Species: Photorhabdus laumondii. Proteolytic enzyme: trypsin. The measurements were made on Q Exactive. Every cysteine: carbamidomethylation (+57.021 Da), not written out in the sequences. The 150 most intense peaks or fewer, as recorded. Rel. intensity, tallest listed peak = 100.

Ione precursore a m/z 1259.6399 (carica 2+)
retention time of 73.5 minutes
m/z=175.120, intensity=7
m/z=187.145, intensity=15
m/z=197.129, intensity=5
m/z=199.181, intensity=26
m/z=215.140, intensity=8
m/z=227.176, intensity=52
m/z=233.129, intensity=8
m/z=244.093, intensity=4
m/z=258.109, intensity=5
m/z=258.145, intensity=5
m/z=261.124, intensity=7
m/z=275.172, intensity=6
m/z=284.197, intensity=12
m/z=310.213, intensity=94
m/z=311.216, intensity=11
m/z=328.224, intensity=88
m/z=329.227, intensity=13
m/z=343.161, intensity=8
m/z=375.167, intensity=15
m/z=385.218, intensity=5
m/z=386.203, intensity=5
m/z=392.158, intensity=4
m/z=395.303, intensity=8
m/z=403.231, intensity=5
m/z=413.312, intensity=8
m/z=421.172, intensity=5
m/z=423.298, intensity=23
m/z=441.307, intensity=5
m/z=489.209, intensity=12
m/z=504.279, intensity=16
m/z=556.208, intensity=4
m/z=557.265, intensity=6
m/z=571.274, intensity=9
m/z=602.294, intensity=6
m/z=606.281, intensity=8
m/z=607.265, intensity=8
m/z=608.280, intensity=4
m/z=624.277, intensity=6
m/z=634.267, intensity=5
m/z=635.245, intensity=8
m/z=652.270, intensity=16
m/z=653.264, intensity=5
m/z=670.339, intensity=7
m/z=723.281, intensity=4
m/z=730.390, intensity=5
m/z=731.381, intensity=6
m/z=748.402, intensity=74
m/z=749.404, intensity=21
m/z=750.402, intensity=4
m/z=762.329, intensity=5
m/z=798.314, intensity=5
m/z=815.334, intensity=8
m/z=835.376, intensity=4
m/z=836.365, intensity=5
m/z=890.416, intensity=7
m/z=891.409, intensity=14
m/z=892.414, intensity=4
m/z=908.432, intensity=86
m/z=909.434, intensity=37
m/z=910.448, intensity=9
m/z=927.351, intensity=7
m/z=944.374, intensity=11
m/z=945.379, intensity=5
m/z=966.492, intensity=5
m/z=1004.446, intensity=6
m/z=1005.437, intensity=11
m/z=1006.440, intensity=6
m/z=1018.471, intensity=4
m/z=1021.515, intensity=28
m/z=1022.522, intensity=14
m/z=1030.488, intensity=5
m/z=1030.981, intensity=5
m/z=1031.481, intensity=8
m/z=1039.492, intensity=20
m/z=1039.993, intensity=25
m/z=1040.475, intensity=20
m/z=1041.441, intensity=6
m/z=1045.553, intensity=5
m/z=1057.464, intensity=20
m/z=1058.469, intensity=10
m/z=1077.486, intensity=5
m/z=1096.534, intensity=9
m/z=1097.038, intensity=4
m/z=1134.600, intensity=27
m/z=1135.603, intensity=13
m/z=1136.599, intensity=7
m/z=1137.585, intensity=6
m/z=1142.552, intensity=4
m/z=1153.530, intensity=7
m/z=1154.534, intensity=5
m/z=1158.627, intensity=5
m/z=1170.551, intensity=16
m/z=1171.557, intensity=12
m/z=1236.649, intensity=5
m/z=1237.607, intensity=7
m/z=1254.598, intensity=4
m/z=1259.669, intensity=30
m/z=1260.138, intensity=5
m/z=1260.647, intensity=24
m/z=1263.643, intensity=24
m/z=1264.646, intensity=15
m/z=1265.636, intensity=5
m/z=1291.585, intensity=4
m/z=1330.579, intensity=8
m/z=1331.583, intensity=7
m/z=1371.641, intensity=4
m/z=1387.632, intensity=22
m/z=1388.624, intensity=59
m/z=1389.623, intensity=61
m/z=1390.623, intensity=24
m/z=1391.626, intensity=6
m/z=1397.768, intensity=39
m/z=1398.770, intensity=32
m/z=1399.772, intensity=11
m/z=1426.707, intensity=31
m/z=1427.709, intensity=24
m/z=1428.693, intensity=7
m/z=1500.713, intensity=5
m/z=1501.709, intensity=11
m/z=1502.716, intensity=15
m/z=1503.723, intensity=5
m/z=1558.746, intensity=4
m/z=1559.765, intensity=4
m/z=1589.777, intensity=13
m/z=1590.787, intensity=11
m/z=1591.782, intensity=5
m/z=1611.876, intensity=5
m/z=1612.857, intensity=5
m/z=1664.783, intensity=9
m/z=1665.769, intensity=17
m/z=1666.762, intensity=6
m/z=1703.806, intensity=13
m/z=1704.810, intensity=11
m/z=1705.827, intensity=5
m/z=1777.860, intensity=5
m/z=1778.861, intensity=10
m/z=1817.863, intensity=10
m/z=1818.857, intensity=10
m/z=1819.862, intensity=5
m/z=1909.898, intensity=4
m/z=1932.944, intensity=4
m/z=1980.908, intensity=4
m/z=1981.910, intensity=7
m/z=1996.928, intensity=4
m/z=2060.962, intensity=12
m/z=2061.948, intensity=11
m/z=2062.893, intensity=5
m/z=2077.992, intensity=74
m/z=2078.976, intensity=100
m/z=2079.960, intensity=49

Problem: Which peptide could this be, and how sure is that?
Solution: LITIPYNNYYELICPFTQQK
How sure: 99%

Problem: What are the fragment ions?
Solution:
187.145,int. IT-CO
197.129,int. IT-H2O
199.181,a_2
215.140,int. IT
227.176,b_2
233.129,int. PY-CO
258.145,y_2-NH3
261.124,int. PY
275.172,y_2
310.213,b_3-H2O
311.216,b_3-H2O isotope
328.224,b_3
329.227,b_3 isotope
375.167,int. PYN
385.218,y_3-H2O
386.203,y_3-NH3
392.158,int. YNN
403.231,y_3
413.312,a_4
423.298,b_4-H2O
441.307,b_4
489.209,int. PYNN
504.279,y_4
602.294,int. PFTQQ
652.270,int. PYNNY
653.264,int. PYNNY isotope
730.390,y_6-H2O
731.381,y_6-NH3
748.402,y_6
749.404,y_6 isotope
750.402,y_6 2nd isotope
815.334,int. PYNNYY
890.416,y_7-H2O
891.409,y_7-NH3
892.414,y_7-NH3 isotope
908.432,y_7
909.434,y_7 isotope
910.448,y_7 2nd isotope
1021.515,y_8
1022.522,y_8 isotope
1030.488,y_16-H2O++
1030.981,y_16-H2O++ isotope
1031.481,y_16-H2O++ 2nd isotope
1039.492,y_16++
1039.993,y_16++ isotope
1134.600,y_9
1135.603,y_9 isotope
1136.599,y_9 2nd isotope
1137.585,y_9 3rd isotope
1263.643,y_10
1264.646,y_10 isotope
1265.636,y_10 2nd isotope
1426.707,y_11
1427.709,y_11 isotope
1428.693,y_11 2nd isotope
1589.777,y_12
1590.787,y_12 isotope
1591.782,y_12 2nd isotope
1703.806,y_13
1704.810,y_13 isotope
1705.827,y_13 2nd isotope
1817.863,y_14
1818.857,y_14 isotope
1819.862,y_14 2nd isotope
1980.908,y_15
1981.910,y_15 isotope
2060.962,y_16-NH3
2061.948,y_16-NH3 isotope
Probably co-isolated: QEYTSMLYIPSQAPWDMWNR [z=2] - y_1 175.120, b_2 258.109, b_3 421.172, y_4 606.281, y_7 1004.446, y_11 1387.632, y_12 1500.713